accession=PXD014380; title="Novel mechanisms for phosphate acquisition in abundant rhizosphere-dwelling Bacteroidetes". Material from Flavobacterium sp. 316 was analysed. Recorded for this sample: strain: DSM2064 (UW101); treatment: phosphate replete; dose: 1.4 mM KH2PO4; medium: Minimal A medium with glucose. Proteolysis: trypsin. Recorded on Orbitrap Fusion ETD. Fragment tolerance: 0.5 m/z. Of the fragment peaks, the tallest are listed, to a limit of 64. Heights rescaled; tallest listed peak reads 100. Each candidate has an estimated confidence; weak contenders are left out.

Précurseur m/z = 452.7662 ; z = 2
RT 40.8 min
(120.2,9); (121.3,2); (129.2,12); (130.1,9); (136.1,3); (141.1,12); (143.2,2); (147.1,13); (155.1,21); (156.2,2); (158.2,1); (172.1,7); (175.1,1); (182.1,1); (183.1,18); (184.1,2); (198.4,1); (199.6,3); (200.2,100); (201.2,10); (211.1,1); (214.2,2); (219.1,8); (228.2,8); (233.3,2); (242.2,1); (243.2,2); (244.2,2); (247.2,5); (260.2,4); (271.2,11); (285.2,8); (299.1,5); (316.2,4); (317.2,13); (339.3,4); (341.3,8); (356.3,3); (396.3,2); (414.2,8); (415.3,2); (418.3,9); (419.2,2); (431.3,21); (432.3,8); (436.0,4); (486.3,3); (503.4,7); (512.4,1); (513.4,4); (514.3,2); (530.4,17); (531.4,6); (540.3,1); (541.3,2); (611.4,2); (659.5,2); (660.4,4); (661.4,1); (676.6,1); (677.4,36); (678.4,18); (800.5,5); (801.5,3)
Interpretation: NIFVNGLK
Match confidence: 99%
Modified residues: none | Elemental formula: C42H69N11O11 | Monoisotopic mass: 903.5178 Da | Explained intensity: 59% | Bonds covered: 6 of 7 | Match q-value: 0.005 | Measured neutral mass: 903.518 Da | Order not shown by the fragments: N1-I2
Matched peaks:
(120.2,9) = immonium F; (121.3,2) = ?; (129.2,12) = y1-H2O; (130.1,9) = ?; (136.1,3) = ?; (141.1,12) = ?; (143.2,2) = ?; (147.1,13) = y1; (155.1,21) = ?; (156.2,2) = ?; (158.2,1) = ?; (172.1,7) = ?; (175.1,1) = ?; (182.1,1) = ?; (183.1,18) = ?; (184.1,2) = ?; (198.4,1) = ?; (199.6,3) = ?; (200.2,100) = a2; (201.2,10) = ?; (211.1,1) = ?; (214.2,2) = ?; (219.1,8) = ?; (228.2,8) = b2; (233.3,2) = ?; (242.2,1) = ?; (243.2,2) = ?; (244.2,2) = ?; (247.2,5) = ?; (260.2,4) = y2; (271.2,11) = ?; (285.2,8) = ?; (299.1,5) = ?; (316.2,4) = ?; (317.2,13) = y3; (339.3,4) = y6++; (341.3,8) = ?; (356.3,3) = ?; (396.3,2) = ?; (414.2,8) = y4-NH3; (415.3,2) = y4-NH3 iso1; (418.3,9) = ?; (419.2,2) = ?; (431.3,21) = y4; (432.3,8) = y4 iso1; (436.0,4) = ?; (486.3,3) = ?; (503.4,7) = ?; (512.4,1) = ?; (513.4,4) = y5-NH3; (514.3,2) = y5-NH3 iso1; (530.4,17) = y5; (531.4,6) = y5 iso1; (540.3,1) = ?; (541.3,2) = ?; (611.4,2) = ?; (659.5,2) = ?; (660.4,4) = y6-NH3; (661.4,1) = y6-NH3 iso1; (676.6,1) = ?; (677.4,36) = y6; (678.4,18) = y6 iso1; (800.5,5) = ?; (801.5,3) = ?